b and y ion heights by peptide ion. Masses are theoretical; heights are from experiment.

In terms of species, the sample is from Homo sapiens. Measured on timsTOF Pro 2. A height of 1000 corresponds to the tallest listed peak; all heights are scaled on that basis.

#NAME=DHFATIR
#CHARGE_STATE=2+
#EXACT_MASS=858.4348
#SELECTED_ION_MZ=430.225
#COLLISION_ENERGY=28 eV
Product m/z;rel_int;ion
253.093;225;b(2)
288.203;104;y(2)
389.251;190;y(3)
400.162;84;b(3)
460.288;220;y(4)
572.246;75;b(5)
607.356;1000;y(5)
744.415;18;y(6)
$$$$

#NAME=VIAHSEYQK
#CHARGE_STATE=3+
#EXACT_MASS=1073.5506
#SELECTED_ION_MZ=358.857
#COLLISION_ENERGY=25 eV
Product m/z;rel_int;ion
396.188;506;y(6)++
421.256;494;b(4)
431.706;805;y(7)++
438.235;586;y(3)
488.248;655;y(8)++
567.277;264;y(4)
654.309;1000;y(5)
791.368;552;y(6)
862.405;345;y(7)
$$$$

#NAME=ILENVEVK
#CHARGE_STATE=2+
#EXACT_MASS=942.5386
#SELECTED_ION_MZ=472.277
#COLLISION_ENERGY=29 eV
Product m/z;rel_int;ion
227.175;128;b(2)
246.181;28;y(2)
375.224;185;y(3)
470.261;28;b(4)
474.292;123;y(4)
569.329;64;b(5)
588.335;179;y(5)
717.378;1000;y(6)
830.462;349;y(7)
$$$$